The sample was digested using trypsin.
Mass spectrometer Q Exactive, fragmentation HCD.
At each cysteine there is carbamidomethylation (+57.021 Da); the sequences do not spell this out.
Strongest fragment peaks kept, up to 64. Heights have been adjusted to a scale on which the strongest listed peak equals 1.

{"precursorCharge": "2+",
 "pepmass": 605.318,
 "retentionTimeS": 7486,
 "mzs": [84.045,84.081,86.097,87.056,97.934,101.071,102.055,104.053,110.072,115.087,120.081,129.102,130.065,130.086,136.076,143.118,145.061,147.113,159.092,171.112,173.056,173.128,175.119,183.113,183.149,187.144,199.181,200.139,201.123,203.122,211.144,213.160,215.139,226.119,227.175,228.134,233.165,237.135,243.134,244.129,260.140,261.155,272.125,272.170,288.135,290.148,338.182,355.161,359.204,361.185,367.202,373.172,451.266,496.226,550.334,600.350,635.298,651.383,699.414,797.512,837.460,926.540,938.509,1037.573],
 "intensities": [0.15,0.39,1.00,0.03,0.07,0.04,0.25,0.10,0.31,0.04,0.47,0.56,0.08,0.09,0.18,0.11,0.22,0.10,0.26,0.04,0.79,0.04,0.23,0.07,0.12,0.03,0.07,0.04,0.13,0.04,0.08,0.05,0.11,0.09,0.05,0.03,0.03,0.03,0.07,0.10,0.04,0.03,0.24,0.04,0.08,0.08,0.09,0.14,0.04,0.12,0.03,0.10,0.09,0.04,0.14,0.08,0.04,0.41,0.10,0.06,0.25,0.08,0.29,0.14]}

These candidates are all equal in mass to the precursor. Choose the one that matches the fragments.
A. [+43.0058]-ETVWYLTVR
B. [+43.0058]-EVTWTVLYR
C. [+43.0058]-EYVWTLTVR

Answer: B
b and y ion matches: 6 for A, 11 for B and 3 for C.

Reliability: 90%
Explained peaks: 86.097 -> imm L/I; 173.056 -> b1; 651.383 -> y5; 938.509 -> y7; 159.092 -> imm W; 837.460 -> y6; 102.055 -> imm E; 272.125 -> b2; 175.119 -> y1; 145.061 -> a1; 136.076 -> imm Y; 84.045 -> imm E-H2O; 1037.573 -> y8; 355.161 -> b3-H2O; 550.334 -> y4; 201.123 -> internal-VT; 244.129 -> a2; 373.172 -> b3; 338.182 -> y2; 451.266 -> y3; 288.135 -> internal-TW; 183.113 -> internal-VT-H2O; 213.160 -> internal-VL; 260.140 -> internal-TW-CO; 173.128 -> internal-VT-CO